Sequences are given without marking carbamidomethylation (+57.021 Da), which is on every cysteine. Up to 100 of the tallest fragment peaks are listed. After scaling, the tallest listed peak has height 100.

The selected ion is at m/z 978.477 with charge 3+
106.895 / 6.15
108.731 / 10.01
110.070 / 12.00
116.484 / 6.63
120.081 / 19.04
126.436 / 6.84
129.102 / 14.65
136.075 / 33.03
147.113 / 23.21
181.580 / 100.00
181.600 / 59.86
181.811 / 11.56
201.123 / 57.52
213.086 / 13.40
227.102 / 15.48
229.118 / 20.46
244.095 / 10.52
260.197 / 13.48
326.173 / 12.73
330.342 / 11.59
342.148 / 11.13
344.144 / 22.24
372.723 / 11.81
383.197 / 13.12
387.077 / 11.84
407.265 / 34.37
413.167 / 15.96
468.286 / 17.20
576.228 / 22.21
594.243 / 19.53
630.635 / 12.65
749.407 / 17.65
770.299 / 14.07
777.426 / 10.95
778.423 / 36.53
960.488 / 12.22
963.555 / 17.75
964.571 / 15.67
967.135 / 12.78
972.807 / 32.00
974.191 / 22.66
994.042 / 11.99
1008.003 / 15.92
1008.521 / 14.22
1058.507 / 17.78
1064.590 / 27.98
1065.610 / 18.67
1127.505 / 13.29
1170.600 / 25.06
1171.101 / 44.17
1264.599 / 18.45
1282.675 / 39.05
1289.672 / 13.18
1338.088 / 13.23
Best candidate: DLDSYPDLGIENYGVSMTTLNEVFLK
P(correct): 0.90
Explained intensity: 49%; Cleavages seen: 11 of 25; Source protein: ABC-type organic anion transporter ABCA8 (ABCA8, O94911); Location: 764-789; Protein's organism: Homo sapiens; Order not fixed by the main ion series: D1-L2, S4-Y5, P6-L8, G9-V15, S16-M17, T19-L20, N21-V23
Fragment annotation:
immonium F	120.081
y1-H2O	129.102
immonium Y	136.075
y1	147.113
a2	201.123
int PD	213.086
b2	229.118
int EN	244.095
y2	260.197
int PDL	326.173
b3	344.144
y3	407.265
b4-H2O	413.167
b5-H2O	576.228
b5	594.243
y6	749.407
y8	963.555
parent-NH3(3+)	972.807
y18(2+)	1008.003
y9	1064.590
y21(2+)	1170.600
y21(2+) M+1	1171.101
y11	1282.675

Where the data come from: Species sampled: Homo sapiens. Peptides were generated by digestion with trypsin. Recorded with HCD fragmentation (instrument: Orbitrap Eclipse).